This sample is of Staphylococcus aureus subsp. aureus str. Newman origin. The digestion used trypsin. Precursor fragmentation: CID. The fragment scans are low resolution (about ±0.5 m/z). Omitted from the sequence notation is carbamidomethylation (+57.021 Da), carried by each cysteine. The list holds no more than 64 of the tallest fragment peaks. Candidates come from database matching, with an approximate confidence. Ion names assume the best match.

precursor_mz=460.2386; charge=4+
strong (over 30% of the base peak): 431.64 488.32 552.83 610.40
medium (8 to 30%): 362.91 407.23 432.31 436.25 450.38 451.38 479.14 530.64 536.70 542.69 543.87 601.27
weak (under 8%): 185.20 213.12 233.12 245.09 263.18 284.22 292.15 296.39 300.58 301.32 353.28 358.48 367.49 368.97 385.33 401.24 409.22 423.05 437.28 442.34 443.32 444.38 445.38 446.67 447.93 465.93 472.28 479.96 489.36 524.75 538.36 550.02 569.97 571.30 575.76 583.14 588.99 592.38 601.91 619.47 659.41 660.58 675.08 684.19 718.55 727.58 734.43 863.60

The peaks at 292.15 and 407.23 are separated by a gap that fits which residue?
Between the peaks lies a gap of 115.08, matching aspartate (D), for which the residue mass is 115.03.

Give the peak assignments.
y2+	292.15
y3+	407.23
y8++	488.32
y9++	552.83
y10++	610.40
y14+++	542.69
b2+	213.12
b3+	284.22
b4+	385.33
b5+	472.28
b6+	619.47
b7+	734.43
b8++	432.31
a2+	185.20
y10-H2O++ or b6-H2O+	601.27

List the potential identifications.
IVATSFDEIFDGK(+8)DHK(+8)
Match probability: 99%